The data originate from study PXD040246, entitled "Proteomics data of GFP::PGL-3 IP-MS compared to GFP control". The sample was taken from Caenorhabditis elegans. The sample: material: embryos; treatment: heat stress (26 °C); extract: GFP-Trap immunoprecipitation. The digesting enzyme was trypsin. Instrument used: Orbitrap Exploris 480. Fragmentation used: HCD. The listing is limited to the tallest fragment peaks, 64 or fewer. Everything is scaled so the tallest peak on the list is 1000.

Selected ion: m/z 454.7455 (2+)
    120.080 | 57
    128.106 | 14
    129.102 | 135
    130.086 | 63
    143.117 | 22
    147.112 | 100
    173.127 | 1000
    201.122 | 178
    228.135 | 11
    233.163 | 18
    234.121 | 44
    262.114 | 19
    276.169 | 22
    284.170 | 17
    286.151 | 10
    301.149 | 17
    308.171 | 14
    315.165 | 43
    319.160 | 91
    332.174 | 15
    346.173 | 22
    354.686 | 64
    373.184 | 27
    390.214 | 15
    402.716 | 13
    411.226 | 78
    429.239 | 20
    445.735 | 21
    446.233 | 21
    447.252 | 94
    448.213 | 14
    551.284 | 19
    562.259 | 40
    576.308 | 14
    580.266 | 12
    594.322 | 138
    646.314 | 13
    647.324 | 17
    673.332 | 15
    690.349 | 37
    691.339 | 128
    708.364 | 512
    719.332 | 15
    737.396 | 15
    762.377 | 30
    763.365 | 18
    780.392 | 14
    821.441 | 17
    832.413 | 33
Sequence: SLNFKGDK (prob. 99%)
Modifications: none
Cleavages seen: 6 of 7
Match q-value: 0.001
Protein: FACT complex subunit SSRP1-A (hmg-4, P41848)
Protein's organism: Caenorhabditis elegans
Measured neutral mass: 907.476 Da
Residues whose order the peaks leave open: G6-D7
Explained peaks:
147.112  y1
319.160  y3
447.252  y4
594.322  y5
708.364  y6
354.686  y6²⁺
821.441  y7
411.226  y7²⁺
201.122  b2
315.165  b3
762.377  b7
129.102  y1-H2O
130.086  y1-NH3
301.149  y3-H2O
429.239  y4-H2O
576.308  y5-H2O
690.349  y6-H2O
691.339  y6-NH3
346.173  y6-NH3²⁺
402.716  y7-NH3²⁺
173.127  a2
445.735  parent-H2O²⁺
446.233  parent-NH3²⁺
228.135  int. LN
276.169  int. FK
390.214  int. NFK
448.213  int. FKGD
120.080  imm(F)